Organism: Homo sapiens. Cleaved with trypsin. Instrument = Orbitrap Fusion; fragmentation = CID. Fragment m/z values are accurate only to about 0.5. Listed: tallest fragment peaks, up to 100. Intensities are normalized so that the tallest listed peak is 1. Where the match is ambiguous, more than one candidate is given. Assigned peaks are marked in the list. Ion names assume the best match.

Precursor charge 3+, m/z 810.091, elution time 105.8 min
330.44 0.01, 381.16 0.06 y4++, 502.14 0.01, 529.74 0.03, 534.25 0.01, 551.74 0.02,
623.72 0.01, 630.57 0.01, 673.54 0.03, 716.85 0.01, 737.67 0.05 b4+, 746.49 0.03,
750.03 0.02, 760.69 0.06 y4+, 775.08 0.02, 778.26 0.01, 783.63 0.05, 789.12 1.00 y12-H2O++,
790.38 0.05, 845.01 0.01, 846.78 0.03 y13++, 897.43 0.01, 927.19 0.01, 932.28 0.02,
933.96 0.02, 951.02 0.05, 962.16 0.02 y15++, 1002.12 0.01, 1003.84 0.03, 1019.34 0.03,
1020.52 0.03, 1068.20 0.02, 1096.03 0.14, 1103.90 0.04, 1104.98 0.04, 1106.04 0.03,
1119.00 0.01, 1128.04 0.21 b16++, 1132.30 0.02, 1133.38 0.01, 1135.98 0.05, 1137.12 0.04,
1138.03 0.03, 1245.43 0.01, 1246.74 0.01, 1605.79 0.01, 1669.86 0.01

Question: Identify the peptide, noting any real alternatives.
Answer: [TMT6plex]-EM[Oxidation]AC[Carbamidomethyl]PYSVLISGDIK[TMT6plex]DR
Assignment confidence: 99%
Lower-ranked matches: none in contention

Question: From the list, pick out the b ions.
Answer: b4 and b16.

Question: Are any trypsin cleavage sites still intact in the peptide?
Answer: 1, C-terminal to K15.